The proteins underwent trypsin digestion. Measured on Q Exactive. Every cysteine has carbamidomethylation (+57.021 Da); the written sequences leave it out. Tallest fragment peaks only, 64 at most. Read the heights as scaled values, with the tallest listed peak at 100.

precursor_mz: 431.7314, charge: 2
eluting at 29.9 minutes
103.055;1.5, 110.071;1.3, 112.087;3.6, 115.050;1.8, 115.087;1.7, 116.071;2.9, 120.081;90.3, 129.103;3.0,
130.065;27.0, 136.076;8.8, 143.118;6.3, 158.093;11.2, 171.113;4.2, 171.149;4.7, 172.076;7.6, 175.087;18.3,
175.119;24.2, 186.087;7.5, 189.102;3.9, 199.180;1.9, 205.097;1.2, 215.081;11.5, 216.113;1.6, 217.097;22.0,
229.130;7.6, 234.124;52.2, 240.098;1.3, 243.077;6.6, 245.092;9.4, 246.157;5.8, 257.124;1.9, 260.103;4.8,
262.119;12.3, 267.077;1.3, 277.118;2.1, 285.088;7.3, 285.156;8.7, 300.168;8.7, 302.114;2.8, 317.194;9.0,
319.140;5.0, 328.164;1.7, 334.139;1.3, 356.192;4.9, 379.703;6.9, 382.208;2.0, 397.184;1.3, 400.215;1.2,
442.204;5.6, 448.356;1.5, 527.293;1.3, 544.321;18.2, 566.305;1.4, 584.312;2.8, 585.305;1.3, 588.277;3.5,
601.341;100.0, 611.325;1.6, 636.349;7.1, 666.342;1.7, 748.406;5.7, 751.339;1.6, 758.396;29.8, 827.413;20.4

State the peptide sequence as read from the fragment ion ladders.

For the precursor at m/z 431.7314 in charge state 2+, the neutral mass is 861.448 Da.

Starting from water plus a proton (19.018), the y series reads from the C-terminus:
y1 175.119: +156.101 = R
y2 246.157: +71.038 = A
y3 317.194: +71.037 = A
y5 544.321: +227.127 = a gap that could be A + R, or L/I + N, or Q + V
y6 601.341: +57.020 = G
y7 748.406: +147.065 = F
Gap between the last y ion and the whole peptide (MH+): 114.05 = N

Starting from a proton (1.007), the b series reads from the N-terminus:
b2 262.119: +261.112 = a gap that could be F + N
b3 319.140: +57.021 = G

So far the sequence reads NFG[227.127 Da]AAR, with masses in place of the unread parts.

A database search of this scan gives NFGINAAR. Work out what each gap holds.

227.127 = IN (calculated 227.127)
Total: 861.446 Da calculated, 861.448 Da from the precursor.

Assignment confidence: confident
Explained peaks: y6+ 601.341; imm(F) 120.081; a2+ 234.124; y1+ 175.119; y5+ 544.321; b2+ 262.119; y1-NH3+ 158.093; b2-NH3+ 245.092; y3+ 317.194; internal GIN 285.156; y3-NH3+ 300.168; y2-NH3+ 229.130; internal NA 186.087; internal GI-CO 143.118; y2+ 246.157; y7+ 748.406; b3+ 319.140; internal GINA 356.192; internal GI 171.113; imm(R-NH3) 112.087; y6-NH3+ 584.312; b3-NH3+ 302.114; internal NAA 257.124; y5-NH3+ 527.293; internal FG 205.097